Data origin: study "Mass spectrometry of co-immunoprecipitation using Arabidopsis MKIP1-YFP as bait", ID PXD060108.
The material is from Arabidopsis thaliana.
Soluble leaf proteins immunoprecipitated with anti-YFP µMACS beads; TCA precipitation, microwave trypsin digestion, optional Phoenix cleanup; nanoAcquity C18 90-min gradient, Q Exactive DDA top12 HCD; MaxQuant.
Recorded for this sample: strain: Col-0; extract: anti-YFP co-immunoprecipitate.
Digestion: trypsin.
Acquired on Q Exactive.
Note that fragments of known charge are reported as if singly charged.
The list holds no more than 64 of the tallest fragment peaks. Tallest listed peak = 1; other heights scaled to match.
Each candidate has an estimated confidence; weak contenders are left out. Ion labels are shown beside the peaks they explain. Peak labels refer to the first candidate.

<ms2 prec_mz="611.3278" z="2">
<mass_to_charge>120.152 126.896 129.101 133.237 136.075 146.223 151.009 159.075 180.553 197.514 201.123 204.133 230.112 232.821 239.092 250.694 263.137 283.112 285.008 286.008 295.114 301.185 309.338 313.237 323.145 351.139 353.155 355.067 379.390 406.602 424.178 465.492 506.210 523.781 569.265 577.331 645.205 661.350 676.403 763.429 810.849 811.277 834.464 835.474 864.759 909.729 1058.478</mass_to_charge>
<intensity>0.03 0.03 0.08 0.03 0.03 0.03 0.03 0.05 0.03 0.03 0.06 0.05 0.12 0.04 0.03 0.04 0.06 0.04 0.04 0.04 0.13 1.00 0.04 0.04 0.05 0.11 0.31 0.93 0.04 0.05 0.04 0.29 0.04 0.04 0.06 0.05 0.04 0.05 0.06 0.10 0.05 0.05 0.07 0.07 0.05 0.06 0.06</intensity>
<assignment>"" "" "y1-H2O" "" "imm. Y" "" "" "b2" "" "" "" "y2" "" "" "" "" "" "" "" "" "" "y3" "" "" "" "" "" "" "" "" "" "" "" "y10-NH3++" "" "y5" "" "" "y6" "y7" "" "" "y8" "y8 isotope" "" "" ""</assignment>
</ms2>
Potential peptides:
1. GTTQASVYLPGK: 0.99
Chemical formula: C54H88N14O18 | Monoisotopic mass: 1220.6401 Da | Error: +0.8 ppm | Cleavages seen: 7 of 11 | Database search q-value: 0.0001 | Observed mass: 1220.641 Da | Stretches of unproven order: G1-T2, T3-Q4, Y8-L9, G11-K12